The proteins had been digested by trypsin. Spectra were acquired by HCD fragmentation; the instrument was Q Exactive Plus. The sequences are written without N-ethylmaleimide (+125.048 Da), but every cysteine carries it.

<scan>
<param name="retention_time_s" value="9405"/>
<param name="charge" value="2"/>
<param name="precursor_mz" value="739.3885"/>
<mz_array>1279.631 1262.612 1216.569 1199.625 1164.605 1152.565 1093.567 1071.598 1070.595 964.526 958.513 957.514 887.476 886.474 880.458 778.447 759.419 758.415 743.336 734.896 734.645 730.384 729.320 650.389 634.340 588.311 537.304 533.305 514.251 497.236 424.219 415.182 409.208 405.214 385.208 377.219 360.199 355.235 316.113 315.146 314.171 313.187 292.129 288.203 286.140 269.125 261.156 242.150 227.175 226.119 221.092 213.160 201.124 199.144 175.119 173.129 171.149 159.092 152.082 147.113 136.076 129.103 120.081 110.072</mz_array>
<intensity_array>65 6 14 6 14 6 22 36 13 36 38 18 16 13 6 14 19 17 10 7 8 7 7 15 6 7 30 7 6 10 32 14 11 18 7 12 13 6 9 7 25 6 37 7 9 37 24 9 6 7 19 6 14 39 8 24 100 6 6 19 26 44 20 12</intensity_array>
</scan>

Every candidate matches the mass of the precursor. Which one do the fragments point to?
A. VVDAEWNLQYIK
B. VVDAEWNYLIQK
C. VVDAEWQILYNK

Option C. For the b and y ions, the match counts are 10 for A, 10 for B and 14 for C.

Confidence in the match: secure
Peaks accounted for: 147.11 (y1) | 261.16 (y2) | 424.22 (y3) | 537.30 (y4) | 650.39 (y5) | 778.45 (y6) | 964.53 (y7) | 1093.57 (y8) | 1164.61 (y9) | 1279.63 (y10) | 199.14 (b2) | 314.17 (b3) | 385.21 (b4) | 514.25 (b5) | 129.10 (y1-H2O) | 1262.61 (y10-NH3) | 171.15 (a2) | 730.38 (precursor-H2O++) | 227.18 (internal-IL) | 242.15 (internal-QI) | 286.14 (internal-VDA) | 315.15 (internal-WQ) | 316.11 (internal-DAE) | 355.24 (internal-QIL) | 415.18 (internal-VDAE) | 136.08 (Y immonium) | 159.09 (W immonium)